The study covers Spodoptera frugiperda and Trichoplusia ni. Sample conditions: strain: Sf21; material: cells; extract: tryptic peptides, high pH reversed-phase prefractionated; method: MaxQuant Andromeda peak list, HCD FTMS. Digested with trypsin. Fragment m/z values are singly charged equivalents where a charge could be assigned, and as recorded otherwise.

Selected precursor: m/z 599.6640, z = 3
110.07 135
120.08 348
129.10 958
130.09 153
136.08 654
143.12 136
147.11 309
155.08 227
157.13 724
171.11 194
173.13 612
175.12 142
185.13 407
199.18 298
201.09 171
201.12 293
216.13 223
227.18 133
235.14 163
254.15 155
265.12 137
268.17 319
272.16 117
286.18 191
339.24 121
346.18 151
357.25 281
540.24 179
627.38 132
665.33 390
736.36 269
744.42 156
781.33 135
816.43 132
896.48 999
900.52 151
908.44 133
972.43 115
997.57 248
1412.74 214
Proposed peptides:
  ALTVAETSKPGDAQAPLK (probable, 90%)
Chemical formula: C78H133N21O27
Theoretical neutral mass: 1795.9680 Da
Error: +1.2 ppm
Matched intensity: 48%
Bonds covered: 7 of 17
Organism: Spodoptera frugiperda
Stretches of unproven order: A1-L2, A5-K9, P10-D12, A13-A15, P16-L17
Fragment matches: {"y1-H2O": 129.10, "y1-NH3": 130.09, "y1": 147.11, "a2": 157.13, "b2": 185.13, "int(TVA-H2O)": 254.15, "b3-H2O": 268.17, "int(TVA)": 272.16, "b3": 286.18, "y3-H2O": 339.24, "y3": 357.25, "int(PGDAQA)": 540.24, "y6": 627.38, "y9": 896.48, "y14": 1412.74}